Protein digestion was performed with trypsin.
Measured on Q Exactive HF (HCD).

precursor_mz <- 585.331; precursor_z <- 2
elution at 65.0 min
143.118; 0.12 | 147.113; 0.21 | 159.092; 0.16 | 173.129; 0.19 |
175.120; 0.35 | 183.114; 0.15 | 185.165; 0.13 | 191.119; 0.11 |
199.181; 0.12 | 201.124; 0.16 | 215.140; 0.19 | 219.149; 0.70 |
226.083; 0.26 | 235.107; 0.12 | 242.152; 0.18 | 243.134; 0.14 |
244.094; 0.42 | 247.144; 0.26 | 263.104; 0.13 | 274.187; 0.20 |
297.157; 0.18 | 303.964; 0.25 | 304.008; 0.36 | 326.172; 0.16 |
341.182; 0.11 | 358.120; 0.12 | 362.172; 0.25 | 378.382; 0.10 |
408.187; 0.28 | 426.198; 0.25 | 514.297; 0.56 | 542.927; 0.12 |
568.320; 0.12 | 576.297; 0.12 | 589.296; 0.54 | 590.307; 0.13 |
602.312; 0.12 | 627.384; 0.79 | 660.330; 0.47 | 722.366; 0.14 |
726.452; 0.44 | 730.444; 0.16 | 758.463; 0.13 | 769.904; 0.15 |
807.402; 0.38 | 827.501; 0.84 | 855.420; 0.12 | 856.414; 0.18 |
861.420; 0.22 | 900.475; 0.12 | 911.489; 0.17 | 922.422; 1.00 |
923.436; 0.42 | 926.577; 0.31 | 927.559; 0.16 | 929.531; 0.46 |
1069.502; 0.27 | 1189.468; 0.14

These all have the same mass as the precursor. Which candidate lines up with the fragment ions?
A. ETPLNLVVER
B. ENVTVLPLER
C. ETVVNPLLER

Which one? B, ENVTVLPLER. b and y ions matched to peaks: 1 for A, 7 for B and 2 for C.

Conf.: 99%
Assigned peaks:
- 175.120: y1
- 226.083: b2-18
- 244.094: b2
- 426.198: b4-18
- 514.297: y4
- 627.384: y5
- 726.452: y6
- 827.501: y7
- 926.577: y8